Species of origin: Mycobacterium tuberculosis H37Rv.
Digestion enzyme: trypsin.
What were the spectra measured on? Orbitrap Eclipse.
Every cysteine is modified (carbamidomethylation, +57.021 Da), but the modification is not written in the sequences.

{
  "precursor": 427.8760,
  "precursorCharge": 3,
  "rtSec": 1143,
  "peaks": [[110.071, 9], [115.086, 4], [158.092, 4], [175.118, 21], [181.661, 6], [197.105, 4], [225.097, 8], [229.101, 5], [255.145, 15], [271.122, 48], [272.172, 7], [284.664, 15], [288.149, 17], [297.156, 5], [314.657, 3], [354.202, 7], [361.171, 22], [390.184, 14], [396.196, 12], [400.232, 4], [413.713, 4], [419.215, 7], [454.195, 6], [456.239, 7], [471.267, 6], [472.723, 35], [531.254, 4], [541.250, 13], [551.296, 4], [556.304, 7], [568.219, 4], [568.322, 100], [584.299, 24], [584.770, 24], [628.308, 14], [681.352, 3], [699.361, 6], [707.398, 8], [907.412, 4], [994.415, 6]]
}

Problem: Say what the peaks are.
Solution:
  110.071 imm(H)
  158.092 y1-NH3
  175.118 y1
  314.657 y6++
  361.171 y9+++
  390.184 y10+++
  454.195 internal PPGSD
  472.723 y8++
  531.254 y5
  541.250 y9++
  584.770 y10++
  628.308 y6

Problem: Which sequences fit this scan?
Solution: ISHCRPPGSDR
Confidence in the match: secure
Another precursor seems to contribute: MRPAQPR/2 at m/z 428.24, with y2 272.172, b2 288.149, y3 400.232, b4 456.239, y4 471.267, y5 568.322, b5 584.299, b6 681.352